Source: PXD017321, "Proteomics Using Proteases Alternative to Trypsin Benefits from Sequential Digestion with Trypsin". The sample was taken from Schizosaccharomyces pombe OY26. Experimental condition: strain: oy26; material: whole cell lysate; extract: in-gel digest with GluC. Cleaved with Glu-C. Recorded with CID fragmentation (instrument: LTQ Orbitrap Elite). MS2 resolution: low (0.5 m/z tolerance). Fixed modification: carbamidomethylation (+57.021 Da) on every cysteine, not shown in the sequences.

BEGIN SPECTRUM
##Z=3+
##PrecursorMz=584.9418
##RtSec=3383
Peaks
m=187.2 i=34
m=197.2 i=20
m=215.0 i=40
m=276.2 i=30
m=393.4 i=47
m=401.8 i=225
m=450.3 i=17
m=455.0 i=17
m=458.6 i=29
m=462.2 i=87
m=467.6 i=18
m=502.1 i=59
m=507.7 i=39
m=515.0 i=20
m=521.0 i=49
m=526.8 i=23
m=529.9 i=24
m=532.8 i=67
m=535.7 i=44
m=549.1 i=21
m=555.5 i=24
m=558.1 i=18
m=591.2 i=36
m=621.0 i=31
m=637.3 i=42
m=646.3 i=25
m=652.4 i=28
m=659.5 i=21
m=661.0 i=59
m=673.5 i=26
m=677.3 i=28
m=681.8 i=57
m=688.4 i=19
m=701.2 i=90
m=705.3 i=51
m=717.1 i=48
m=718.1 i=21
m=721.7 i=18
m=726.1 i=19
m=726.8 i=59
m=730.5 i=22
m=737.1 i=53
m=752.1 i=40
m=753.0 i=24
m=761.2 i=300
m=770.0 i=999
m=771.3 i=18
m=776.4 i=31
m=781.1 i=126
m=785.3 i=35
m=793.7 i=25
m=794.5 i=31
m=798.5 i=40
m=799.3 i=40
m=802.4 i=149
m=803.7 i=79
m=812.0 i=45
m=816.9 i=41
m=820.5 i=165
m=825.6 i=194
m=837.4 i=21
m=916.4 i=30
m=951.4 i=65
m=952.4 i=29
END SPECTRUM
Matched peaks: y2 +KE (276.2); y4 +GE (462.2); y5 +E (591.2); y6 +N (705.3); y7 +P (802.4); y7++ (401.8); y8 +N (916.4); y11++ +KFE (661.0); y13++ +SM (770.0); y14++ +T (820.5); b2 +LT (215.0); b7 (837.4); b8 +N (951.4); b11++ +PNE (646.3); a2 (187.2); y13-H2O++ or y13-NH3++ (761.2); b8 13C (952.4)
Candidates, best first:
  LTSMKFENPNEGEKE (confidence 99%)
Formula: C74H117N19O28S
Precursor mass error: -0.0 ppm
Explained intensity: 55%
Bond coverage: 9 of 14
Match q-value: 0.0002
Organism: Schizosaccharomyces pombe
Observed mass: 1751.804 Da
Stretches of unproven order: S3-M4, K5-E7, G12-E13, K14-E15